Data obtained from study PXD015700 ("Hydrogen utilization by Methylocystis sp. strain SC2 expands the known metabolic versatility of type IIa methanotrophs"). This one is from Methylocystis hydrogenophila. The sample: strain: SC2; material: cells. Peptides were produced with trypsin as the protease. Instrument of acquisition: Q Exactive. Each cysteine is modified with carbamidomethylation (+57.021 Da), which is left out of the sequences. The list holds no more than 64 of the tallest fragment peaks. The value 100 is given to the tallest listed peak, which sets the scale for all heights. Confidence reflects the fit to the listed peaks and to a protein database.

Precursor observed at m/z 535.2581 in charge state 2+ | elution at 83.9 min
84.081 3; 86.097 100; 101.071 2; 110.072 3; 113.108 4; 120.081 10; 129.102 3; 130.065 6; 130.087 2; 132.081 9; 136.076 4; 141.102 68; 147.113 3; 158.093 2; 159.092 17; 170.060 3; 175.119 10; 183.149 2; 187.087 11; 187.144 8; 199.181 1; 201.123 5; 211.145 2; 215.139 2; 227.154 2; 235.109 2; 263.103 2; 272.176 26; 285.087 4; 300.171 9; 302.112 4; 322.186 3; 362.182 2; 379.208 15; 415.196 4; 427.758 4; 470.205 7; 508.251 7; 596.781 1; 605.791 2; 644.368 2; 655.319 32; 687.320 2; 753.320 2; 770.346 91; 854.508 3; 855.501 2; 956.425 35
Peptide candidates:
1) IWDFEGFR, 99%
Modified residues: none; Bond coverage: 7 of 7; Order not fixed by the main ion series: none
Peaks accounted for:
175.119: y1
322.186: y2
379.208: y3
508.251: y4
655.319: y5
770.346: y6
956.425: y7
300.171: b2
415.196: b3
158.093: y1-NH3
362.182: y3-NH3
753.320: y6-NH3
470.205: y7-NH3++
272.176: a2
235.109: internal DF-CO
263.103: internal DF
302.112: internal WD
86.097: imm L/I
120.081: imm F
159.092: imm W